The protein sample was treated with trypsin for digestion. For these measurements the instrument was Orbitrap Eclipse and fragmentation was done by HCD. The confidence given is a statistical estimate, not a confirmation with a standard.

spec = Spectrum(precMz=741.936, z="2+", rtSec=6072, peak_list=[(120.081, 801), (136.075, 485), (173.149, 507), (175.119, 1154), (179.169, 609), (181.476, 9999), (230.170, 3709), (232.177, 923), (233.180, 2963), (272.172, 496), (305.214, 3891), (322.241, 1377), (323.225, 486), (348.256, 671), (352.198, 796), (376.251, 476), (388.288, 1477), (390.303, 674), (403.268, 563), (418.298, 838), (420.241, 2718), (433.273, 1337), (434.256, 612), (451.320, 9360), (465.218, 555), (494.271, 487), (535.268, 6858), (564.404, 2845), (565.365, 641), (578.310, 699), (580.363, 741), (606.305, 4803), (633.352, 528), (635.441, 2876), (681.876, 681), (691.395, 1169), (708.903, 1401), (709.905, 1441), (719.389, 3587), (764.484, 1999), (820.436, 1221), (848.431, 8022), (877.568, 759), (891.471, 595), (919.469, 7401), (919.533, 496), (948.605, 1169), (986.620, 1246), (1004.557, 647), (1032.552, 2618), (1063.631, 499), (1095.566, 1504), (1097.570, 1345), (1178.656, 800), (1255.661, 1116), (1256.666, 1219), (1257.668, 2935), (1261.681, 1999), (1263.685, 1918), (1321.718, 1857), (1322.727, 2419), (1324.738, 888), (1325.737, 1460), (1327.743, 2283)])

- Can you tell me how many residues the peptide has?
  Residues: 8.

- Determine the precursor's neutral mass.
  The neutral mass is 1481.857 Da, from (m/z − 1.00728) × 2.

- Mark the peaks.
  451.32: y1, 564.40: y2, 635.44: y3, 764.48: y4, 877.57: y5, 948.61: y6, 1063.63: y7, 420.24: b1, 535.27: b2, 606.31: b3, 719.39: b4, 848.43: b5, 919.47: b6, 1032.55: b7, 578.31: a3, 691.40: a4, 820.44: a5, 891.47: a6, 1004.56: a7, 305.21: whole tag

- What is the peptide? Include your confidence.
  (tmtpro)-DDALEAIK(tmtpro), probability 0.99